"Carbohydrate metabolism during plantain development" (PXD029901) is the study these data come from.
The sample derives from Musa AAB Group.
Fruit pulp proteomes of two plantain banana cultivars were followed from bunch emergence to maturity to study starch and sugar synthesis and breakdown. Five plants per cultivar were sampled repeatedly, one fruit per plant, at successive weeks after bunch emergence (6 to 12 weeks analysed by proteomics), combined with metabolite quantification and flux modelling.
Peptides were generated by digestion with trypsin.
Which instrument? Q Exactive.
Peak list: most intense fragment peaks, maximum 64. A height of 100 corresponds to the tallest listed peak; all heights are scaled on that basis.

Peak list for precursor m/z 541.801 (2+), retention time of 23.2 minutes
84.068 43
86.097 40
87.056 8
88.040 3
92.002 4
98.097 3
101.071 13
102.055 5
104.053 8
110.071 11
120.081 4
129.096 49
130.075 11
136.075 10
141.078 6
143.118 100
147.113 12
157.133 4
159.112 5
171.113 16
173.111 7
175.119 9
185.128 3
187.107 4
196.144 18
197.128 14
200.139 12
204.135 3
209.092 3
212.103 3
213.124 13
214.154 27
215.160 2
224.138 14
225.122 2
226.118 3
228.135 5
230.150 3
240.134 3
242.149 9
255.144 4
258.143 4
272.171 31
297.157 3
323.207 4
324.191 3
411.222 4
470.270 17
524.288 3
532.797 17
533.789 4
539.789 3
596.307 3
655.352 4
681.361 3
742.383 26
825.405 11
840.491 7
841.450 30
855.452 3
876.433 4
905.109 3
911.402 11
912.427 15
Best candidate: QIVSNAPTPR
Reliability: 0.99
Calculated mass: 1081.5880 Da
Explained intensity: 36%
Bond coverage: 6 of 9
Measured neutral mass: 1081.587 Da
Order not shown by the fragments: Q1-I2, N5-A6, P7-T8
Fragment assignments: 86.10 (imm. L/I), 87.06 (imm. N), 101.07 (a1), 175.12 (y1), 214.15 (a2), 224.14 (b2-18), 225.12 (b2-17), 242.15 (b2), 255.14 (y2-17), 272.17 (y2), 323.21 (b3-18), 324.19 (b3-17), 411.22 (b4-17), 470.27 (y4), 532.80 (p-18(2+)), 596.31 (b6-17), 655.35 (y6), 742.38 (y7), 841.45 (y8)